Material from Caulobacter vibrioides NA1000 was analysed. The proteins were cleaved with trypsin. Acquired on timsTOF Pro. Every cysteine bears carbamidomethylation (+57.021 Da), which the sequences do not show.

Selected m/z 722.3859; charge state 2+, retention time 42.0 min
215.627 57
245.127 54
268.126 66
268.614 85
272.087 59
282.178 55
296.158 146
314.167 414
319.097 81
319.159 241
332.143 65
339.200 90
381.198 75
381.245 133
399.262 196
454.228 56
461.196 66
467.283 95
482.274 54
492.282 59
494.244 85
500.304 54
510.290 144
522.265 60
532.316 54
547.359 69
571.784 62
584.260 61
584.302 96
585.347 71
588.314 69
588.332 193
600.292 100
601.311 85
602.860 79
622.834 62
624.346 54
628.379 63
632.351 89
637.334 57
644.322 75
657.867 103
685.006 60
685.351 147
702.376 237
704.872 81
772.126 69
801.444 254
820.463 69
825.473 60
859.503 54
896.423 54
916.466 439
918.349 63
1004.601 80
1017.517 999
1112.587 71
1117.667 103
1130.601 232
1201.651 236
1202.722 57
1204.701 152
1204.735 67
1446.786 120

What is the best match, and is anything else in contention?
1. ELALTDVNGLVDGK: 99%

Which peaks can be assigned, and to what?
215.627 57 ?
245.127 54 ?
268.126 66 ?
268.614 85 ?
272.087 59 ?
282.178 55 ?
296.158 146 b3-H2O
314.167 414 b3
319.097 81 ?
319.159 241 y3
332.143 65 ?
339.200 90 ?
381.198 75 ?
381.245 133 ?
399.262 196 ?
454.228 56 ?
461.196 66 ?
467.283 95 ?
482.274 54 ?
492.282 59 ?
494.244 85 ?
500.304 54 ?
510.290 144 b5-H2O
522.265 60 ?
532.316 54 ?
547.359 69 ?
571.784 62 ?
584.260 61 ?
584.302 96 ?
585.347 71 ?
588.314 69 ?
588.332 193 y6
600.292 100 ?
601.311 85 ?
602.860 79 ?
622.834 62 ?
624.346 54 ?
628.379 63 ?
632.351 89 ?
637.334 57 ?
644.322 75 ?
657.867 103 y13++
685.006 60 ?
685.351 147 y7-NH3
702.376 237 y7
704.872 81 ?
772.126 69 ?
801.444 254 y8
820.463 69 ?
825.473 60 ?
859.503 54 ?
896.423 54 b9-NH3
916.466 439 y9
918.349 63 ?
1004.601 80 ?
1017.517 999 y10
1112.587 71 y11-H2O
1117.667 103 ?
1130.601 232 y11
1201.651 236 y12
1202.722 57 ?
1204.701 152 ?
1204.735 67 ?
1446.786 120 ?

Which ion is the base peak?
Assignment for m/z 1017.517: y10, i.e. the last 10 residues (TDVNGLVDGK), charge 1+.

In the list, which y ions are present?
y3, y6, y7, y8, y9, y10, y11, y12 and y13.

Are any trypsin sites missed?
No site was missed.